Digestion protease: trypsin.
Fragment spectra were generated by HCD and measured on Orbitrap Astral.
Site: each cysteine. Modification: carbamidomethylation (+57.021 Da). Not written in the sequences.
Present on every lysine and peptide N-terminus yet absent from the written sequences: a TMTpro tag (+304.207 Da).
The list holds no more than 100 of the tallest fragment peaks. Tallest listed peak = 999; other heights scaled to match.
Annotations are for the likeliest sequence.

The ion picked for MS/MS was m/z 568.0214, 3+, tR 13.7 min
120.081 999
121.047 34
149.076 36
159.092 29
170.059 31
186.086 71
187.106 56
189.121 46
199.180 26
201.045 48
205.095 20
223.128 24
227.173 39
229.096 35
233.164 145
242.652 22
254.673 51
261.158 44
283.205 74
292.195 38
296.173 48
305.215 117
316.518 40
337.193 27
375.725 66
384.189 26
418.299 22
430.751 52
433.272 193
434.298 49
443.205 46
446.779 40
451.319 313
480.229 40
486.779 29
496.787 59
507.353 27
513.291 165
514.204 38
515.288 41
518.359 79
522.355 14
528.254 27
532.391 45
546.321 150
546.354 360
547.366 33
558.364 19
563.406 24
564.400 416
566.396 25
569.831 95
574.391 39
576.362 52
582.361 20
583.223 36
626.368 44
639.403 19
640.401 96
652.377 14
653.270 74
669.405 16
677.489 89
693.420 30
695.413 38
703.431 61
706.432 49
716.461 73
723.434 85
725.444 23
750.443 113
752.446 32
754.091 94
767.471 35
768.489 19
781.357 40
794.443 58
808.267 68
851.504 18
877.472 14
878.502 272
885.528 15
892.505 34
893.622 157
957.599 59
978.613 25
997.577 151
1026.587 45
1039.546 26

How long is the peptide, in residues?
It contains 9 residues.

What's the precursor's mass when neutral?
A neutral mass of 1701.042 Da follows from (m/z − 1.00728) × 3.

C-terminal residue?
Lysine, i.e. K.

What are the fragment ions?
120.081 (immonium F), 186.086 (internal-GQ), 199.180 (internal-LL-CO), 205.095 (internal-FG), 227.173 (internal-LL), 233.164 (internal-LF-CO), 261.158 (internal-LF), 305.215 (intact tag), 433.272 (b1), 434.298 (y1-NH3), 451.319 (y1), 518.359 (a2), 546.354 (b2), 564.400 (y2), 677.489 (y3), 693.420 (b3), 750.443 (b4), 878.502 (b5)

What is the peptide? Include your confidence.
QLFGQFLLK 99%

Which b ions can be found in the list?
b1, b2, b3, b4 and b5.

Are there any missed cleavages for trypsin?
None present.

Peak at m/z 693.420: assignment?
m/z 693.420 = b3; the first 3 residues (QLF), charge 1+.

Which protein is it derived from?
Junctional cadherin 5-associated protein (JCAD, Q9P266), residues 814 to 822.